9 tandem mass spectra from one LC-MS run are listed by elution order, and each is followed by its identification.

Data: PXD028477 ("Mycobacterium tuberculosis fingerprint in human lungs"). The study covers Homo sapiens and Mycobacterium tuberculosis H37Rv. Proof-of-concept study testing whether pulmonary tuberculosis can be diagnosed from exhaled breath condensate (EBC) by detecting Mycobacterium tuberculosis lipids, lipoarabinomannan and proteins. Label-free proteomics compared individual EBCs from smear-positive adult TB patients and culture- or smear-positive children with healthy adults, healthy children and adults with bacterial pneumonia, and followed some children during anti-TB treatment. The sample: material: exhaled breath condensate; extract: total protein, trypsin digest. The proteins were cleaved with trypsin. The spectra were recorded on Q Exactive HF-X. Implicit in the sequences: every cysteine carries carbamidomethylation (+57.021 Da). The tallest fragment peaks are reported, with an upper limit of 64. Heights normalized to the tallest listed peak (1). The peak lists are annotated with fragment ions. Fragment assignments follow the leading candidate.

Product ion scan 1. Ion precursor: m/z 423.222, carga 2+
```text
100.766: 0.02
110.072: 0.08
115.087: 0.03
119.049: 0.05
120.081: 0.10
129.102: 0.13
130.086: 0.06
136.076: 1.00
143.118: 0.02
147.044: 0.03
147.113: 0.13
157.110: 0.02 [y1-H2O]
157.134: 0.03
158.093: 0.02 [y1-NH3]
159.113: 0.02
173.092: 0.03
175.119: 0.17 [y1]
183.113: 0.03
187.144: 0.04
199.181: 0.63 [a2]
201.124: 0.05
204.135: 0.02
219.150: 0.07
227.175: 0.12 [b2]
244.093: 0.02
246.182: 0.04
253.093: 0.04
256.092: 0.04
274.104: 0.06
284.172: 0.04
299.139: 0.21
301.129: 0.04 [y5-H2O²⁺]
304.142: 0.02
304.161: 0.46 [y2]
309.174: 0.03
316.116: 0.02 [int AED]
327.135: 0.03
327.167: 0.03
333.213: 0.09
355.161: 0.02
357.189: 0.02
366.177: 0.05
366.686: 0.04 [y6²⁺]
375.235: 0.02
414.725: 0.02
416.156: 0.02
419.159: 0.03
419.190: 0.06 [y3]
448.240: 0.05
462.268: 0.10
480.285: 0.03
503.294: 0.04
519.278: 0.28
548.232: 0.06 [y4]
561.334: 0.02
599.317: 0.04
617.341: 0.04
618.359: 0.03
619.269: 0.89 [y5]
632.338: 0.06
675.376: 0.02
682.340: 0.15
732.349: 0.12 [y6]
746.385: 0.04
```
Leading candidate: LIAEDER
Probability correct: 0.99
Modified residues: none; Formula: C35H60N10O14; Backbone bonds with an ion: 6 of 6; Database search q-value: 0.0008

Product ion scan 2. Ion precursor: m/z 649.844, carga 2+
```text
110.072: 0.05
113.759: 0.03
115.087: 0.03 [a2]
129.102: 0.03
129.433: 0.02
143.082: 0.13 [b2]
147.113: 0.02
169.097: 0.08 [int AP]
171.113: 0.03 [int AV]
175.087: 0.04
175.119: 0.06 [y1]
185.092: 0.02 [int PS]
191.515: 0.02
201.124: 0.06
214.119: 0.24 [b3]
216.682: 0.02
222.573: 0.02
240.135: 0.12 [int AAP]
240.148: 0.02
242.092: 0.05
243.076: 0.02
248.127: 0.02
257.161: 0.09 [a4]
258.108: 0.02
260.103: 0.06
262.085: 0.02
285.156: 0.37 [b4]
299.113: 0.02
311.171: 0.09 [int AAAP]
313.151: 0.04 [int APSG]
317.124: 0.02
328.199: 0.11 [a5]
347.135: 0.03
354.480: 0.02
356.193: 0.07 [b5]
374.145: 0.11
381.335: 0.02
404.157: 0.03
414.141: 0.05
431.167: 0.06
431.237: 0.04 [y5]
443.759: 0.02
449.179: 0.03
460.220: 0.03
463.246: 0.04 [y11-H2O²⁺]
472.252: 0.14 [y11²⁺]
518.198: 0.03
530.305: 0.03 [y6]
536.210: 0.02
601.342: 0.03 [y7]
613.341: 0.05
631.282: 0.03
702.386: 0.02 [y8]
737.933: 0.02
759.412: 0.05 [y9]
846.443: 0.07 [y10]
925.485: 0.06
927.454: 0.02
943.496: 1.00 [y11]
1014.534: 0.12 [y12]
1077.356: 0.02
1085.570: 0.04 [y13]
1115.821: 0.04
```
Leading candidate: AAAAAPSGTAVGAGAR
Probability correct: 0.99
Modified residues: none; Formula: C53H91N19O19; Backbone bonds with an ion: 11 of 15; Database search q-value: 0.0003

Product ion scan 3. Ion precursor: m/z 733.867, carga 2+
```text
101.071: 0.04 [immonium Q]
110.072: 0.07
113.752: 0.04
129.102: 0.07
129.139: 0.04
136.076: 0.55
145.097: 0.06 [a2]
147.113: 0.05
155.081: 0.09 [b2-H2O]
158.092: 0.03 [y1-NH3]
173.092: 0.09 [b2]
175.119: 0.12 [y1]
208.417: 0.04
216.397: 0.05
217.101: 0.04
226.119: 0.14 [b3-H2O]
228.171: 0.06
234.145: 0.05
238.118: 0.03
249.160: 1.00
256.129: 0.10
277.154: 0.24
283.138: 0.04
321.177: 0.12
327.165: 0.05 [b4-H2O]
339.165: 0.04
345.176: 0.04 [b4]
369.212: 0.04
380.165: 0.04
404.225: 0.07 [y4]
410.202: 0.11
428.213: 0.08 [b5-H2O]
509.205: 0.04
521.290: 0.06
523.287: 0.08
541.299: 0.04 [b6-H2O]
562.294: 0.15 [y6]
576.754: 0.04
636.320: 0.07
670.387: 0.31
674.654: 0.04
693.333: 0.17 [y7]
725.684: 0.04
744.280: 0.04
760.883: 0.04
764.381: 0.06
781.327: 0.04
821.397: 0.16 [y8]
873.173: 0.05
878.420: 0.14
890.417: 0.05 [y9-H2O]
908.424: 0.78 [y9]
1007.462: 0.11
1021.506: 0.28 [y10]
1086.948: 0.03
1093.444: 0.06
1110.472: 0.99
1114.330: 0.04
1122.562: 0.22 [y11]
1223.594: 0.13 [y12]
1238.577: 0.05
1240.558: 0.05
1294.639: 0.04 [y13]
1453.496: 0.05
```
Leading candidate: ATATTISQMSASAAR
Probability correct: 0.99
Modified residues: none; Formula: C58H103N19O23S; Backbone bonds with an ion: 10 of 14; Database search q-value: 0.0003

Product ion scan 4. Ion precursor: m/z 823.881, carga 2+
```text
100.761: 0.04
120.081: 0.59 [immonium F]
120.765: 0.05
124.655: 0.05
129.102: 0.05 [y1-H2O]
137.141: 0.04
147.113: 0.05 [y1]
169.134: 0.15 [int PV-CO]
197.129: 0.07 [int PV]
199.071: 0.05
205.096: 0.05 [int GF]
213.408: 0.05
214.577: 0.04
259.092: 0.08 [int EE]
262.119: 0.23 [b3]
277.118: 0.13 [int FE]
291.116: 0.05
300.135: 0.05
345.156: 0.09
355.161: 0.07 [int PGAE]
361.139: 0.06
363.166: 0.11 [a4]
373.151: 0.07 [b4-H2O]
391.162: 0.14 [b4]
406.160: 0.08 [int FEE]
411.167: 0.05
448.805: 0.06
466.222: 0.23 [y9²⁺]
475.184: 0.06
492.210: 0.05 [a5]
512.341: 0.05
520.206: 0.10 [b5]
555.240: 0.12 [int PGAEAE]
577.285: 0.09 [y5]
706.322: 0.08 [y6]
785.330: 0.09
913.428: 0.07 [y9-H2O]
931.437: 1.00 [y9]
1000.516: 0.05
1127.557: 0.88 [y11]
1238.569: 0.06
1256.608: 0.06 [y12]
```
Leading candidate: GGFEEPVPGAEAETEK
Probability correct: 0.90
Modified residues: none; Formula: C71H107N17O28; Backbone bonds with an ion: 7 of 15; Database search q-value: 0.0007

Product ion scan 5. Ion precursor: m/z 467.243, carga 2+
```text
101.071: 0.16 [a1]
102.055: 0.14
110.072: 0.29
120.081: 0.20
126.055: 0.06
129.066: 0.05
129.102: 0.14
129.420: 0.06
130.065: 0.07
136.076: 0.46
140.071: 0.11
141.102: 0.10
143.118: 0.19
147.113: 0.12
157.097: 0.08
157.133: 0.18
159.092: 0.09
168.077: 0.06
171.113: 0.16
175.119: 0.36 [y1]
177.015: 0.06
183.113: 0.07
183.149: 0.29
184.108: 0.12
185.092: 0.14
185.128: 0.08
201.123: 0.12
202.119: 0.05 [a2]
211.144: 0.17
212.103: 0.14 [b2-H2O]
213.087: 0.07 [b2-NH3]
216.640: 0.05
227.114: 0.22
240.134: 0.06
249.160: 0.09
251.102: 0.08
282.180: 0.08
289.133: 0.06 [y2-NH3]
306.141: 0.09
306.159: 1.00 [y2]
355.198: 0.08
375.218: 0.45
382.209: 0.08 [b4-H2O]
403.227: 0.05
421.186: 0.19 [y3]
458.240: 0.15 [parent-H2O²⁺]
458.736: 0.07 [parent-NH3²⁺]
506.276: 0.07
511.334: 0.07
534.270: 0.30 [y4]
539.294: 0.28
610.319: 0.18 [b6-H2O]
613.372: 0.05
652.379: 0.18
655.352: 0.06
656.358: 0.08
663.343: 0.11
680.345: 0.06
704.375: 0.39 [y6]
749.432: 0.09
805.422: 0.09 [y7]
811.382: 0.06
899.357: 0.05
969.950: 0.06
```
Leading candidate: QTGLLDMR
Probability correct: 0.99
Modified residues: none; Formula: C38H68N12O13S; Backbone bonds with an ion: 6 of 7; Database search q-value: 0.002

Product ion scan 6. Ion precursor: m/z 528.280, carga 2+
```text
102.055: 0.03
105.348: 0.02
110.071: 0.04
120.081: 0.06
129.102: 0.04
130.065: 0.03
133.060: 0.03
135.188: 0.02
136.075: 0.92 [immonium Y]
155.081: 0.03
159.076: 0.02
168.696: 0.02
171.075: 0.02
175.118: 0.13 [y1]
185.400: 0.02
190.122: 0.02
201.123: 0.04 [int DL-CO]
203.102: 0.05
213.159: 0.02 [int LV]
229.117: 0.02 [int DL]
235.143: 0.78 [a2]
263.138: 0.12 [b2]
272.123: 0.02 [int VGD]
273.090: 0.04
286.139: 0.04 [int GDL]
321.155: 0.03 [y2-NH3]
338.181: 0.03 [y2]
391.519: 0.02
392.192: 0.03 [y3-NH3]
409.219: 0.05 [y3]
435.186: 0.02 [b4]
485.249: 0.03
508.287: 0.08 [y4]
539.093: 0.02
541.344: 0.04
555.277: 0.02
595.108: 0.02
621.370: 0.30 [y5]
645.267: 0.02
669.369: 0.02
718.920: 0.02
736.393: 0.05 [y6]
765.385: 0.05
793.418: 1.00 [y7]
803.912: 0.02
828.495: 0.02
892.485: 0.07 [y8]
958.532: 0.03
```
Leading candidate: YVGDLVAYR
Probability correct: 0.99
Modified residues: none; Formula: C49H74N12O14; Backbone bonds with an ion: 8 of 8; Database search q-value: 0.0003

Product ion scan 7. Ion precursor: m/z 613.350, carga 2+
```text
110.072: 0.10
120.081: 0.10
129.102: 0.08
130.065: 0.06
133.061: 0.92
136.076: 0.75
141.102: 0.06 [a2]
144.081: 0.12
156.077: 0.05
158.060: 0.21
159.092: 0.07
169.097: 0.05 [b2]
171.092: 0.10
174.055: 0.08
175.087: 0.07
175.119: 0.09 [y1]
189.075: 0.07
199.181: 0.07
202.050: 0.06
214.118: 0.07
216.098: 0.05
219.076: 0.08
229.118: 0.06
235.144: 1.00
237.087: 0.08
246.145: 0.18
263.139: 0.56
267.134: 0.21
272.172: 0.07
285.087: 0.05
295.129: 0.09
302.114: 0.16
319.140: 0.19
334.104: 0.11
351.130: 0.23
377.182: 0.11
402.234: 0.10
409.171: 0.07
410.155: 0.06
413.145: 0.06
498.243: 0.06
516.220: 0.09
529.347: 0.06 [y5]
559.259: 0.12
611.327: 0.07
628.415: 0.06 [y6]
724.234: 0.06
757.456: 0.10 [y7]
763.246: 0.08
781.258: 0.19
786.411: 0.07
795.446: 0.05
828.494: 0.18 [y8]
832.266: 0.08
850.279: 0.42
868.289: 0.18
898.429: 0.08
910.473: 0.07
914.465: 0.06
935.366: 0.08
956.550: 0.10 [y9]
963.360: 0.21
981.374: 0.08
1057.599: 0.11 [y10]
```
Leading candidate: APTQAEVAAVLR
Probability correct: 0.90
Modified residues: none; Formula: C53H92N16O17; Backbone bonds with an ion: 7 of 11; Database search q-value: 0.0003

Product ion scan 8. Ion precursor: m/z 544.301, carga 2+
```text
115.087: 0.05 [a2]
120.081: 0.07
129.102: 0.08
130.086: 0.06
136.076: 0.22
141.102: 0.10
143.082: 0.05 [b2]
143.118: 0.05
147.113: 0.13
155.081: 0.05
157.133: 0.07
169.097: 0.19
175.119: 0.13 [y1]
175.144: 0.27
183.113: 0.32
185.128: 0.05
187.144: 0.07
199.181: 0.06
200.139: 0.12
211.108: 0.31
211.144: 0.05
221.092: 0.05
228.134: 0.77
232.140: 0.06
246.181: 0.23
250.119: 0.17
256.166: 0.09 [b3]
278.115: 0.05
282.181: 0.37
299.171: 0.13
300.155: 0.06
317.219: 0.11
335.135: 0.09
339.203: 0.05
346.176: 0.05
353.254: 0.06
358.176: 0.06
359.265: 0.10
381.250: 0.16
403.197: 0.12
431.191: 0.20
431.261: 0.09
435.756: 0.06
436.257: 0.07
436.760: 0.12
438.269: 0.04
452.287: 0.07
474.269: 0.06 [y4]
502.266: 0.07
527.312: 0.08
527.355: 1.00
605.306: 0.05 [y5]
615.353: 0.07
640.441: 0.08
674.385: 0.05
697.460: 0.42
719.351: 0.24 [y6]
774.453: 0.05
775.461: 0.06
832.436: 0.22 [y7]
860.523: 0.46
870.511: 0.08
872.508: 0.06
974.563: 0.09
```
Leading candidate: AAILNMIADR
Probability correct: 0.90
Modified residues: none; Formula: C46H82N14O14S; Backbone bonds with an ion: 6 of 9; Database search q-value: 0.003
Probable second peptide in the scan: LNYGIPAIVK, 2+, precursor 544.33. Ions: y1 (147.113), b2 (228.134), y2 (246.181), y3 (359.265), y5 (527.355), y6 (640.441), y7 (697.460), y8 (860.523), y9 (974.563)

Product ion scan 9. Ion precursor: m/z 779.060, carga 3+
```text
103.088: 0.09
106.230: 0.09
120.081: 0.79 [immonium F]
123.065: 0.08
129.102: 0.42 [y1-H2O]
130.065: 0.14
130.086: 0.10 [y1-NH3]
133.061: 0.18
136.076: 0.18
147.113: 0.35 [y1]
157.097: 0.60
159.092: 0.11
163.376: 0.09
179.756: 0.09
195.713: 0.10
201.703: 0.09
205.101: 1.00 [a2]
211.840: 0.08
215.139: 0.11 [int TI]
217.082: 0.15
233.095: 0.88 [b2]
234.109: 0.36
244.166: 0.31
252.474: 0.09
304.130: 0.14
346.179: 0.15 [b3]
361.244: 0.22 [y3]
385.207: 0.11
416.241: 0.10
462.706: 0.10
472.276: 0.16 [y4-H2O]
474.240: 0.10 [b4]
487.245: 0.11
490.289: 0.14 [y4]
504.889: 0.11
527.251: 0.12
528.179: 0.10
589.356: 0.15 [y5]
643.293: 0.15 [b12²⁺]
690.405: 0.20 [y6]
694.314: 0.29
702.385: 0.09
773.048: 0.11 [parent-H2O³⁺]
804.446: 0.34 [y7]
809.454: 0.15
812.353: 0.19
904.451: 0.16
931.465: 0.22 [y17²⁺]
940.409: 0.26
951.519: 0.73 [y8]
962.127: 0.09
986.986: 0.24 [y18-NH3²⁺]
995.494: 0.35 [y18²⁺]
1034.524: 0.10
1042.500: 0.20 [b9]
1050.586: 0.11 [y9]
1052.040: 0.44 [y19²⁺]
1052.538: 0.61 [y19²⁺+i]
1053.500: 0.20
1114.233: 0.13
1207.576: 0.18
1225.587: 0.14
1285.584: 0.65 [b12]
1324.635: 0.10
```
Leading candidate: TMIQARPEDAGDVFNTVETIK
Probability correct: 0.99
Modified residues: none; Formula: C100H163N27O35S; Backbone bonds with an ion: 12 of 20; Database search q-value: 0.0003